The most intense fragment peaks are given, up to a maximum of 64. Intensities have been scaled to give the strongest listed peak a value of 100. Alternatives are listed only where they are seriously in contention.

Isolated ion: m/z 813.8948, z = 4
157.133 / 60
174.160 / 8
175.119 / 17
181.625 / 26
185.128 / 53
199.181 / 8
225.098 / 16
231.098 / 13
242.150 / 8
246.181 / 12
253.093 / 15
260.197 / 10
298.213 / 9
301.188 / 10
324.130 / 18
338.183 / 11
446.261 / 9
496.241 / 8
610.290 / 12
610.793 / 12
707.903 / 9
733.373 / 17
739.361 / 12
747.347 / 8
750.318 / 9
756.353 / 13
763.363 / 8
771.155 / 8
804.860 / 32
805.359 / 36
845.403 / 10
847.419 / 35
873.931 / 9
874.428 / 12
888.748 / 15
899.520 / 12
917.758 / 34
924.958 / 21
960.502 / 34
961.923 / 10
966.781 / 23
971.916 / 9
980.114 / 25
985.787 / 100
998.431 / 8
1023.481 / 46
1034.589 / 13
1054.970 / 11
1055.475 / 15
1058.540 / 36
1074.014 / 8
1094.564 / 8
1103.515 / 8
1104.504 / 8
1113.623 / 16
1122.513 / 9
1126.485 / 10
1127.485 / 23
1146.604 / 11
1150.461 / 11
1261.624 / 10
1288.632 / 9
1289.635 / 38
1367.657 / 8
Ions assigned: 985.787 is y27^3 | 157.133 is a2 | 185.128 is b2 | 1023.481 is y28^3 | 847.419 is y8 | 960.502 is y9 | 917.758 is y25^3 | 966.781 is y26^3 | 733.373 is y7 | 888.748 is y24^3 | 231.098 is int(TE) | 246.181 is y2 | 874.428 is y16^2 isotope | 1146.604 is y11 | 1261.624 is y12 | 298.213 is b3 | 873.931 is y16^2 | 446.261 is y4 | 1074.014 is y19^2
Peptide matches:
* ALLGFSSDVTDREDDKNQDSVINGTEAEVK (90%)
Mods: none
Elemental formula: C135H218N38O55
Theoretical neutral mass: 3251.5430 Da
Precursor error: +2.2 ppm
Share of listed intensity explained: 45%
Neutral mass: 3251.550 Da
Order taken from the database: A1-L2, S7-D11, R12-D14, D15-Q18, S20-V21, G24-E26, A27-E28, V29-K30

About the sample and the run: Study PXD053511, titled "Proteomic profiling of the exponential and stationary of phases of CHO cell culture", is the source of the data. The biological material was derived from Cricetulus griseus. Sample details: strain: CHO-K1GS (non-antibody producing); material: cell pellet; medium: CD FortiCHO with 4 mM L-glutamine; treatment: cycloheximide before harvest; dose: 100 µg/ml for 5 min; time: 96 h (exponential phase). Digestion enzyme: trypsin. Measured on Orbitrap Eclipse (HCD).